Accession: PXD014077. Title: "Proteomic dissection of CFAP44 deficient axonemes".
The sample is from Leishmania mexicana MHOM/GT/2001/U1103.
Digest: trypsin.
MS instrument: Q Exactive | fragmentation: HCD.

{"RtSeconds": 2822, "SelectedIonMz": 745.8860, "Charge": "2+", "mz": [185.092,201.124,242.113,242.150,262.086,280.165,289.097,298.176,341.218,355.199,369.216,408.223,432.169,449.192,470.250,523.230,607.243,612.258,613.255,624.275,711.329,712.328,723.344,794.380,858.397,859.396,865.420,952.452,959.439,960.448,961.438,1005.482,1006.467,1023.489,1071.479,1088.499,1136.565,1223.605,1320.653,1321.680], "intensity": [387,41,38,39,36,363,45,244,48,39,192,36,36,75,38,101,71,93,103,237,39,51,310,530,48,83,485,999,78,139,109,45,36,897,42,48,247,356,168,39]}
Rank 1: GIPSLASAAVTC[Carbamidomethyl]TSR
Posterior probability: 99%
Modifications: carbamidomethylation on C12
Elemental formula: C61H107N19O22S
Calculated mass: 1489.7559 Da
Matched intensity: 83%
Cleavages seen: 10 of 14
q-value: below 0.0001
Protein's organism: Leishmania mexicana
Observed mass: 1489.757 Da
Order not shown by the fragments: G1-I2, C12-R15
Ion assignments:
ion	m/z
y4	523.230
y5	624.275
y6	723.344
y7	794.380
y8	865.420
y9	952.452
y10	1023.489
y11	1136.565
y12	1223.605
y13	1320.653
b4	355.199
y5-NH3	607.243
y10-H2O	1005.482
y10-NH3	1006.467
int PS	185.092
int SL	201.124
int AAV	242.150
int TC[Carbamidomethyl]	262.086
int IPS-H2O	280.165
int IPS	298.176
int PSLA	369.216